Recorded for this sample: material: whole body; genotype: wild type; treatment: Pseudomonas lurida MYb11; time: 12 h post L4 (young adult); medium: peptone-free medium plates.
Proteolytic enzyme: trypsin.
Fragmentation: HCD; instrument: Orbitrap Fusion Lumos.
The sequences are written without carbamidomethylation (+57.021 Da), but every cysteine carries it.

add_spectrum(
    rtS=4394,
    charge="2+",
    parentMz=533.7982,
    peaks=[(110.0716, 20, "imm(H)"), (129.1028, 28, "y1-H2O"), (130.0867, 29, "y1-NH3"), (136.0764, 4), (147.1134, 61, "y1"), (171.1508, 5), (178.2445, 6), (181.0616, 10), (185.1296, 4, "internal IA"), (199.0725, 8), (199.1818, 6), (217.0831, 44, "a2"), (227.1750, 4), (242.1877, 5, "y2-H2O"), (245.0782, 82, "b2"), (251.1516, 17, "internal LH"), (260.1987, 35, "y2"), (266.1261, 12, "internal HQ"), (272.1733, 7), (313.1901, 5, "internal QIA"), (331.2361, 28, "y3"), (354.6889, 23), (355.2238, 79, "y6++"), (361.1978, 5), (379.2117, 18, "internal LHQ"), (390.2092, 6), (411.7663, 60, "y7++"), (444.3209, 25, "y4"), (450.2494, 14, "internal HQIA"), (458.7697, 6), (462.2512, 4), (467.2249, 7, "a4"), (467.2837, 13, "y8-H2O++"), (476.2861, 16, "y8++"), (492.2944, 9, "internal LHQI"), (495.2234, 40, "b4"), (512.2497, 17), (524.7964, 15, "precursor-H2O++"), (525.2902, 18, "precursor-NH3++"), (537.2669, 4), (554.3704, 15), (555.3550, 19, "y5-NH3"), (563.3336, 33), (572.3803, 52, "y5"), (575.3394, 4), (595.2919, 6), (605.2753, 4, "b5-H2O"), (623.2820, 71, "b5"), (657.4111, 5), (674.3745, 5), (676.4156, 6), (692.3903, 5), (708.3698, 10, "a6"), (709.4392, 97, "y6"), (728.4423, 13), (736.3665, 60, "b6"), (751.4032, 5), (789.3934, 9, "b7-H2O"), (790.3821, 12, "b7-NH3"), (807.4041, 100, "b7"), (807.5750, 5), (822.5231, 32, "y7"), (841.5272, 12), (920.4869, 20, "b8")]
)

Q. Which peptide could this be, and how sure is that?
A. DELHQIALK
Estimated probability: 99%

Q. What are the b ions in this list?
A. b2, b4, b5, b6, b7 and b8.

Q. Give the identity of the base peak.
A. The identity of the m/z 807.4041 peak is b7: the first 7 residues (DELHQIA), charge 1+.

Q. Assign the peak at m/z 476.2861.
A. m/z 476.2861 is y8++: the last 8 residues (ELHQIALK), charge 2+.

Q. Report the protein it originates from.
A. Fructose-bisphosphate aldolase 2 (aldo-2, P46563), residues 18 to 26.